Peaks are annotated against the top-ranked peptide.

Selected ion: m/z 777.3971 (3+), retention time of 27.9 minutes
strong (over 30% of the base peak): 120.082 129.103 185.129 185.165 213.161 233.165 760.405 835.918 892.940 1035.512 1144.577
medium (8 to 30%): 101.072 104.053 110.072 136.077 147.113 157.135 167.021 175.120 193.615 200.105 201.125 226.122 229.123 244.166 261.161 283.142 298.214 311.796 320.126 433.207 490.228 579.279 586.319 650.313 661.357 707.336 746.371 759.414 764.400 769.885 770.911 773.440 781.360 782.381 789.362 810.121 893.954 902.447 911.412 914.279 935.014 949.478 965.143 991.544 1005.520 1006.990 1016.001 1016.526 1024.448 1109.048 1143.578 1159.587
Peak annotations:
175.120	y1 +R
586.319	y11^2
835.918	y16^2
892.940	y17^2 +N
949.478	y18^2 +L
1006.990	y19^2 +D
1035.512	y20^2 +G
1109.048	y21^2 +F
261.161	b2 +IF
433.207	b4 +GD
769.885	y15-NH3^2
233.165	a2
320.126	int. FGD
101.072	imm Q
120.082	imm F
Sequence: IFGDLNDPASEVSQAVNRQGGR, probable, 90%
Modifications: none | Elemental formula: C97H156N32O35 | Calculated mass: 2329.1411 Da | Matched intensity: 30% | Cleavages seen: 8 of 21 | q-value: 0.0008 | Protein match: 4Fe-4S ferredoxin-type, iron-sulphur binding domain protein (DEACI_1723, A0A8S0X0I1) | Species: Acididesulfobacillus acetoxydans | Precursor neutral mass: 2329.169 Da | Order not fixed by the main ion series: D7-E11, V12-G21

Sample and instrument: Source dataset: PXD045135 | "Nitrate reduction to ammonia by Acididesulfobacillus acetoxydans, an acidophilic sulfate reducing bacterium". Sample origin: Acididesulfobacillus acetoxydans. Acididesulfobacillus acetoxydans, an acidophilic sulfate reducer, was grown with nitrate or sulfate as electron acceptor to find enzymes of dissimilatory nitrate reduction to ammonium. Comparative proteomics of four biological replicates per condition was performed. Experimental condition: strain: DSM 29876; material: cells; medium: anoxic basal medium with glycerol and yeast extract; time: mid-exponential phase; treatment: nitrate as electron acceptor (20 mM nitrate). The protease used was trypsin. Spectra from Orbitrap Exploris 480, fragmentation method HCD.